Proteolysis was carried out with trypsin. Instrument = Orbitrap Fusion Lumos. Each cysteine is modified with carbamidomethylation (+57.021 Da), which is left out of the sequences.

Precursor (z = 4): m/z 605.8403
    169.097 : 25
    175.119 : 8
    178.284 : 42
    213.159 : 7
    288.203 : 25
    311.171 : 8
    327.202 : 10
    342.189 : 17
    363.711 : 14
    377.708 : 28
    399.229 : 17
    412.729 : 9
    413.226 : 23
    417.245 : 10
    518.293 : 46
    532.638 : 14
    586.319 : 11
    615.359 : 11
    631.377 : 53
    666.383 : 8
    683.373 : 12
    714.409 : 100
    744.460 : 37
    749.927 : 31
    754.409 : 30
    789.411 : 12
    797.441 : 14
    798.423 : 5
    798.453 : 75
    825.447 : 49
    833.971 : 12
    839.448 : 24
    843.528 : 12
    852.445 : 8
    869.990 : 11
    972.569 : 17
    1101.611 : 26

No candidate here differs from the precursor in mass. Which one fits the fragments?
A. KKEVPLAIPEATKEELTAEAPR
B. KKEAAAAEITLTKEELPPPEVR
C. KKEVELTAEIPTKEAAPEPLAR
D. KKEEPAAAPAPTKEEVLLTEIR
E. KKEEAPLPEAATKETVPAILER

Answer: D
Totals of matched b and y ions: 1 for A, 1 for B, 3 for C, 22 for D and 5 for E.

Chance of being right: 99%
Matched peaks: internal PA = 169.097, y1 = 175.119, internal VL = 213.159, y2 = 288.203, internal PAAA = 311.171, internal PTK = 327.202, b6^2+ = 342.189, b7^2+ = 377.708, b8^2+ = 413.226, y3 = 417.245, y4 = 518.293, y14^3+ = 532.638, y10^2+ = 615.359, y5 = 631.377, b6 = 683.373, y12^2+ = 714.409, y6 = 744.460, y13^2+ = 749.927, b7 = 754.409, b15^2+ = 789.411, y14^2+ = 798.453, b8 = 825.447, y15^2+ = 833.971, y7 = 843.528, y8 = 972.569, y9 = 1101.611